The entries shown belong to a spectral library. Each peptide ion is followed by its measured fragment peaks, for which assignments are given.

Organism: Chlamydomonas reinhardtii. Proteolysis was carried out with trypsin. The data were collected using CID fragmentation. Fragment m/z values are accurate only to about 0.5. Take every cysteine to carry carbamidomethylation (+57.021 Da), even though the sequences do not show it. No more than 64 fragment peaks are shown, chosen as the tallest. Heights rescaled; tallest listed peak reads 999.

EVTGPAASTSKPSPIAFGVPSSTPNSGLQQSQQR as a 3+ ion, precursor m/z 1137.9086
608.4 (72) [b7-H2O]
613.4 (56)
622.0 (150) [y11^2+]
646.3 (72) [y5]
774.4 (102) [y6]
789.7 (55)
798.8 (56)
799.6 (102)
808.1 (999) [y15^2+]
809.0 (160)
850.1 (98) [b18^2+]
857.7 (51) [y16^2+]
886.1 (141) [y17^2+]
890.7 (85) [b19-H2O^2+]
899.7 (198) [b19^2+]
944.5 (57) [y8]
945.5 (53)
959.7 (125) [y18^2+]
995.3 (108) [y19^2+]
1016.7 (50)
1029.6 (68) [b11]
1031.6 (96) [y9]
1062.3 (63)
1067.7 (53)
1076.8 (116) [b23-H2O^2+]
1085.7 (127) [b23^2+]
1095.7 (58)
1100.0 (51) [y21^2+]
1100.8 (52)
1119.6 (155)
1120.6 (230)
1172.7 (66)
1192.3 (198) [y23^2+]
1193.3 (73)
1242.6 (523) [y11]
1243.6 (286) [y11 iso1]
1244.7 (82)
1343.7 (107) [y12]
1344.7 (82) [y12 iso1]
1350.5 (53) [y26^2+]
1374.7 (56) [b29-H2O^2+]
1394.1 (191) [y27^2+]
1394.8 (100)
1423.7 (67) [b15]
1424.8 (53) [b15 iso1]
1429.4 (89) [y28^2+]
1430.6 (113) [y13]
1473.8 (55)
1474.8 (85)
1494.8 (73) [b16]
1495.8 (54) [b16 iso1]
1513.6 (118) [y30^2+]
1542.1 (53) [y31^2+]
1597.7 (51) [y15-NH3]
1614.8 (942) [y15]
1615.8 (626) [y15 iso1]
1616.8 (257)
1641.9 (54)
1642.9 (71)
1779.9 (91) [b19-H2O]
1780.9 (63)
1798.0 (363) [b19]
1798.9 (354) [b19 iso1]
1799.9 (159)
Est. probability: 99%

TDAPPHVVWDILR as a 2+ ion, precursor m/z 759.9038
401.4 (104) [y3]
519.3 (103) [y8^2+]
568.1 (151) [y9^2+]
601.8 (568)
602.8 (182)
616.6 (999) [y10^2+ or b11^2+]
643.1 (56)
652.1 (986) [y11^2+]
659.8 (56)
673.8 (59)
674.6 (75)
702.5 (127) [y5]
703.5 (96)
718.4 (87) [b7]
723.6 (55)
726.7 (74)
727.6 (83)
731.6 (56)
732.6 (80)
737.7 (55)
741.5 (154)
742.4 (158)
743.4 (77)
747.6 (54)
750.3 (80)
750.9 (83) [precursor-H2O^2+]
801.6 (259) [y6]
802.5 (106) [y6 iso1]
805.6 (147)
806.8 (67)
812.9 (124)
813.6 (104)
817.4 (66) [b8]
827.6 (78)
828.4 (72)
838.3 (67)
845.8 (55)
846.6 (55)
860.6 (74)
868.3 (60)
872.1 (125)
873.2 (60)
874.7 (57)
875.4 (59)
882.8 (290)
886.3 (82)
894.7 (54)
900.6 (152) [y7]
901.5 (66) [y7 iso1]
903.4 (55)
913.3 (89)
914.1 (88)
915.4 (86)
935.9 (54)
937.0 (260)
937.7 (294)
940.3 (91)
972.6 (52)
1037.6 (86) [y8]
1038.6 (56) [y8 iso1]
1118.5 (82) [b10]
1134.7 (295) [y9]
1135.6 (150) [y9 iso1]
1231.7 (57)
Est. probability: 99%

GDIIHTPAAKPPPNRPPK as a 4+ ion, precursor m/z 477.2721
173.1 (49) [b2]
239.1 (52)
251.1 (56)
286.2 (99) [b3]
352.2 (57)
377.9 (57)
398.9 (66)
403.3 (77)
406.2 (76)
421.1 (115)
424.0 (137) [y12^3+]
430.2 (397)
434.5 (550)
443.1 (75)
444.5 (49)
449.3 (61)
450.3 (48)
452.0 (433)
453.0 (76)
456.4 (149)
457.8 (352) [y13^3+]
459.0 (341)
460.0 (299)
461.0 (187)
463.1 (228)
463.8 (72)
465.3 (74)
466.4 (153)
467.8 (188)
468.5 (242)
469.3 (47)
495.1 (43)
497.6 (491) [y4]
503.6 (609)
522.9 (50)
529.2 (62)
531.6 (56)
532.4 (50)
535.2 (709)
536.3 (70)
541.2 (494) [y15^3+]
542.1 (88)
551.3 (69)
555.0 (71)
560.4 (54)
565.7 (61)
573.0 (422)
579.0 (999) [y16^3+]
580.4 (248)
581.3 (82)
582.2 (53)
586.6 (62)
587.4 (73)
593.5 (122)
609.0 (130)
611.0 (54)
617.0 (48)
630.5 (60)
631.4 (62)
635.5 (500) [y12^2+]
636.5 (108)
677.1 (45)
686.1 (246) [y13^2+]
876.6 (46) [b9]
Est. probability: 99%

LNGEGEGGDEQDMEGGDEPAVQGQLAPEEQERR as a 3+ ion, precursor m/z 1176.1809
472.3 (478) [y7^2+]
507.8 (338) [y8^2+]
564.4 (180) [y9^2+]
569.4 (96)
633.4 (115)
656.9 (315) [y11^2+]
712.3 (372)
721.0 (477) [y12^2+]
770.5 (203)
854.6 (999) [y15^2+]
855.5 (138)
910.1 (160) [y16-H2O^2+ or b18^2+]
913.9 (91)
918.9 (352) [y16^2+]
919.5 (255)
976.6 (86) [y17^2+ or y27^3+]
1005.2 (181) [y18^2+]
1033.7 (592) [y19^2+]
1034.7 (133)
1038.7 (120) [y29^3+]
1047.6 (95)
1094.8 (216)
1095.6 (212)
1098.2 (248) [y20^2+]
1100.6 (442) [y31^3+]
1103.8 (99)
1104.6 (125)
1111.6 (673)
1112.7 (710)
1113.5 (97)
1116.8 (126)
1126.5 (138)
1127.3 (148) [y9 or b23-H2O^2+]
1131.2 (97)
1132.0 (98)
1132.6 (95)
1138.6 (104) [y32^3+]
1140.6 (169)
1141.4 (86)
1147.5 (95)
1148.8 (238)
1149.6 (86)
1157.6 (422)
1158.7 (338)
1163.7 (477) [y21^2+]
1164.7 (115)
1201.5 (105) [b12]
1221.3 (309) [y22^2+]
1285.3 (157) [y23^2+]
1349.8 (288) [y24^2+]
1407.3 (135) [y25^2+]
1426.8 (87) [y26-H2O^2+]
1435.9 (275) [y26^2+]
1436.7 (110)
1455.4 (116)
1464.4 (838) [y27^2+]
1465.2 (232)
1529.0 (174) [y28^2+]
1557.4 (822) [y29^2+]
1558.4 (153)
1650.7 (301) [y31^2+]
1690.6 (177) [b17]
1802.6 (114)
1819.7 (189) [b18]
Est. probability: 99%